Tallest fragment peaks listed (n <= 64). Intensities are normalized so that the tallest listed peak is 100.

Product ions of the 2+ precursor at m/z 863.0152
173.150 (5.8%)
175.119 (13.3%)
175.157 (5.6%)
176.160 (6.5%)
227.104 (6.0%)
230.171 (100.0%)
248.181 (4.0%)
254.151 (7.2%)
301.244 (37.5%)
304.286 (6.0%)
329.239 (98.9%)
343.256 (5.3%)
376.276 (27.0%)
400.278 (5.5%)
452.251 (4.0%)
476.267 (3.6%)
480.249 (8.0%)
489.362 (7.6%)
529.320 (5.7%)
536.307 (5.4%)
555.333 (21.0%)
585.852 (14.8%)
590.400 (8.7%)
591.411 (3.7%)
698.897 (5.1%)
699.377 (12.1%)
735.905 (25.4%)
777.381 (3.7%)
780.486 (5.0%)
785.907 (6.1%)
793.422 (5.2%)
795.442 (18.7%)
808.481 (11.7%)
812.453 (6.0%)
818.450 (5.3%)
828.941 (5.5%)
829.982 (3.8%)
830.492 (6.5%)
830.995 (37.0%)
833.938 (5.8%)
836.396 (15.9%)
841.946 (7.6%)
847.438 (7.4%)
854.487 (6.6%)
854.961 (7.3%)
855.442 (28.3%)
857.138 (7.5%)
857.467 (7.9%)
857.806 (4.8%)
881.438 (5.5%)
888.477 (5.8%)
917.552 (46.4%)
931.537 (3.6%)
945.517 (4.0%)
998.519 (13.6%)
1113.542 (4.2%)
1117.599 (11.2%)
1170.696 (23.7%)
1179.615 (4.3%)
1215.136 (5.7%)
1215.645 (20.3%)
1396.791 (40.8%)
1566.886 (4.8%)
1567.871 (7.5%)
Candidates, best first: {"[TMT6plex]-VPEPGVPTETIK[TMT6plex]": "99%"}
Mods: a TMT 6/10/11-plex tag on the N-terminus and a TMT 6/10/11-plex tag on K12; Elemental formula: C73[13C]8H135N15[15N]2O23; Calculated mass: 1724.0126 Da; Precursor mass error: +1.9 ppm; Explained intensity: 55%; Protein match: cyclin-dependent kinase (Cdk6, A6K295); Organism: Rattus norvegicus; Precursor neutral mass: 1724.016 Da
Identified fragments: 230.171 is intact tag | 329.239 is b1 | 917.552 is y6 | 1396.791 is y11 | 301.244 is a1 | 376.276 is y1 | 1170.696 is y9 | 555.333 is b3 | 585.852 is y9 2+ | 808.481 is b6 | 1117.599 is b9-H2O | 480.249 is int PEPGV | 489.362 is y2 | 254.151 is int PGV | 227.104 is int PE | 698.897 is y11 2+ | 780.486 is a6 | 452.251 is int PGVPT

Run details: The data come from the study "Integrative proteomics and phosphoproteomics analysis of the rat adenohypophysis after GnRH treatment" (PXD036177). The biological source of the sample is Rattus norvegicus. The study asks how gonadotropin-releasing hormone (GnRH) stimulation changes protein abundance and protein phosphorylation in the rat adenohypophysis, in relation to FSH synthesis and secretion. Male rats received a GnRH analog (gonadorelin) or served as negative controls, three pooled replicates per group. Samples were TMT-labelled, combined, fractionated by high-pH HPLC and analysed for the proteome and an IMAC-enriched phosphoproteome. Experimental condition: material: adenohypophysis; multiplexed conditions: negative control and GnRH (gonadorelin) treated. Digestion enzyme: trypsin. Note that the data were acquired on Q Exactive HF with HCD fragmentation.